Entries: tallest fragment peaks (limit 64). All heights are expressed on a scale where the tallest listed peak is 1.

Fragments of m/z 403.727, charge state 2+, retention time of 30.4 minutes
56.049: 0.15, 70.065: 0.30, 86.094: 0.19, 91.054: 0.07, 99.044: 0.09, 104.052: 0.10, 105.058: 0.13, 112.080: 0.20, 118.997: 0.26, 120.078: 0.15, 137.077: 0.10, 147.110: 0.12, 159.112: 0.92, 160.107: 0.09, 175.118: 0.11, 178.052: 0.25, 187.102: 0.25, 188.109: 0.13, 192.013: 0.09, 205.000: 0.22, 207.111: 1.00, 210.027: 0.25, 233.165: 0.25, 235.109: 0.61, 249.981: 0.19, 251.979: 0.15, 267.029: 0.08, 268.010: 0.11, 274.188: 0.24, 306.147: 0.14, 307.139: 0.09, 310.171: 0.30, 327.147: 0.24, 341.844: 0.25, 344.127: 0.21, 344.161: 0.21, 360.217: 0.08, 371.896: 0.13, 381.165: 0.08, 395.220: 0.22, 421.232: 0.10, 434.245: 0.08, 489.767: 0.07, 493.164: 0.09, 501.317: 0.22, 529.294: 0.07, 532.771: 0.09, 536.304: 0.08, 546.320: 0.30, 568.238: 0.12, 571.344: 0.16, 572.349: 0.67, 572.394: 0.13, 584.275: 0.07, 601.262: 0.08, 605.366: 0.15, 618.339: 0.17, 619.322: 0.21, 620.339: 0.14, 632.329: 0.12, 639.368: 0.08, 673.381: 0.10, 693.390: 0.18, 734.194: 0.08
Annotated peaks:
120.078  imm F
175.118  y1
207.111  a2
235.109  b2
274.188  y2
306.147  b3
360.217  y6^2
395.220  p-NH3^2
501.317  y4
572.349  y5
632.329  b6
Peptide matches:
1. SFAQVVR (confidence 90%)
Mods: none | Intensity explained: 29% | Backbone bonds with an ion: 5 of 6 | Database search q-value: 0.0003 | Source protein: YTH domain-containing family protein (L484_010443, W9QXI1) | Location: 594-600 | Residues the ladder does not order: Q4-V5

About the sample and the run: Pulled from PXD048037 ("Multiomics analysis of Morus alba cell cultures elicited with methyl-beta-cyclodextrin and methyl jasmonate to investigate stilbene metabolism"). The sample derives from Morus alba. Experimental condition: material: suspension culture cells; extract: total protein, phenol extraction, tryptic digest; treatment: control (unelicited); time: 72 h. Protease for the digest: trypsin. For these measurements the instrument was 6550 iFunnel Q-TOF LC/MS and fragmentation was done by CID.